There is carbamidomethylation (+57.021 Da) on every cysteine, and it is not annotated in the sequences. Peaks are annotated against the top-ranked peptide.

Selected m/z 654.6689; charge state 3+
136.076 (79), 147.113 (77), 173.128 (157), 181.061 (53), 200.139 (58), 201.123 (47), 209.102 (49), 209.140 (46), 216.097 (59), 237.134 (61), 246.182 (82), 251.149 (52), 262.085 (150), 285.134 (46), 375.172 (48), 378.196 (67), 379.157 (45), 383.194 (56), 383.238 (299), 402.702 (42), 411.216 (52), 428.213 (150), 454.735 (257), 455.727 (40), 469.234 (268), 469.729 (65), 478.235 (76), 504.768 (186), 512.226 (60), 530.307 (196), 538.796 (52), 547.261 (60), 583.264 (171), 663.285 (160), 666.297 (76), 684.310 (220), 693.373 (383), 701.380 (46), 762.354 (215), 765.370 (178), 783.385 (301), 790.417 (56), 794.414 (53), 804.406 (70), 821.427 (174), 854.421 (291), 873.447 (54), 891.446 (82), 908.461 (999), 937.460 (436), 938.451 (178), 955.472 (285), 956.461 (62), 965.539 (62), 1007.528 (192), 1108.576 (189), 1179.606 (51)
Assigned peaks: 147.113: y1 | 246.182: y2 | 383.238: y3 | 530.307: y4 | 693.373: y5 | 821.427: y6 | 411.216: y6^2+ | 908.461: y7 | 454.735: y7^2+ | 1007.528: y8 | 1108.576: y9 | 1179.606: y10 | 794.414: y14^2+ | 262.085: b2 | 375.172: b3 | 512.226: b4 | 583.264: b5 | 684.310: b6 | 783.385: b7 | 854.421: b8 | 955.472: b9 | 478.235: b9^2+ | 804.406: y6-17 | 402.702: y6-17^2+ | 891.446: y7-17 | 666.297: b6-18 | 765.370: b7-18 | 383.194: b7-18^2+ | 790.417: b8-64 | 937.460: b9-18 | 938.451: b9-17 | 469.234: b9-18^2+ | 469.729: b9-17^2+ | 173.128: int TV-28 | 201.123: int TV | 209.102: int HA | 209.140: int HV-28 | 216.097: int SQ | 237.134: int HV | 251.149: int LH | 285.134: int FH | 379.157: int SQY | 547.261: int YFHV | 136.076: immonium Y
First choice: NM[Oxidation]LHATVATVSQYFHVK
Match confidence: 0.99
Chemical formula: C88H136N24O25S | Calculated monoisotopic mass: 1960.9829 Da | Explained intensity: 85% | Bond coverage: 15 of 16 | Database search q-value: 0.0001 | Order not shown by the fragments: N1-M2

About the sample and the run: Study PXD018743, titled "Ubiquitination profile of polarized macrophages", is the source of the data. The sample was sourced from Mus musculus. Experimental condition: material: macrophages; treatment: interleukin-4; extract: K-ε-GG ubiquitin remnant peptide enrichment. The proteins underwent trypsin digestion. These are HCD spectra acquired on Q Exactive.